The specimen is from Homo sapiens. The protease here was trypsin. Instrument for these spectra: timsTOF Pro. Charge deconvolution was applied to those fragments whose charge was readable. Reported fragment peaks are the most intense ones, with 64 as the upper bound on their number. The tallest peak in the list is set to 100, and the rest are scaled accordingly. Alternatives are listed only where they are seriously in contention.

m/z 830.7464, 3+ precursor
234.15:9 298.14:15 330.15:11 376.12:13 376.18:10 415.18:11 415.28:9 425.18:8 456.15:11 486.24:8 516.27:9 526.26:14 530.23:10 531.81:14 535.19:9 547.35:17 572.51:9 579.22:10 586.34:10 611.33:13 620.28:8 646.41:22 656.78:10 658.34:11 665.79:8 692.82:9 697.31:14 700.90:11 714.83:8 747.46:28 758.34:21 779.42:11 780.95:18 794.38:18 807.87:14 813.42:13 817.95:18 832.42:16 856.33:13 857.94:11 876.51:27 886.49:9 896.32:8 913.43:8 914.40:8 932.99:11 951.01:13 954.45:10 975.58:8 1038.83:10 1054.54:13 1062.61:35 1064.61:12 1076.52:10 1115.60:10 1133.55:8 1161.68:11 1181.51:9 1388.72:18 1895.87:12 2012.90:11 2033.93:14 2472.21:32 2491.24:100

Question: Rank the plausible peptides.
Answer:
#1 MEDTLEHTDKEVSVETVSILSK: 0.99

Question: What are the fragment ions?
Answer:
234.15	y2
547.35	y5
646.41	y6
747.46	y7
876.51	y8
975.58	y9
1062.61	y10
531.81	y10(2+)
1161.68	y11
817.95	y15(2+)
886.49	y16(2+)
951.01	y17(2+)
1115.60	y20(2+)
376.12	b3
714.83	b12(2+)
758.34	b13(2+)
807.87	b14(2+)
700.90	y13-18(2+)
656.78	b11-17(2+)
914.40	b16-17(2+)
2012.90	b18-18

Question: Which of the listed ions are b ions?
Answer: b3, b12, b13 and b14.

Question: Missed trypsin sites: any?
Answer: 1 altogether: after K10.

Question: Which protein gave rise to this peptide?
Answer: A-kinase anchor protein 12 (AKAP12, Q02952), residues 1239 to 1260.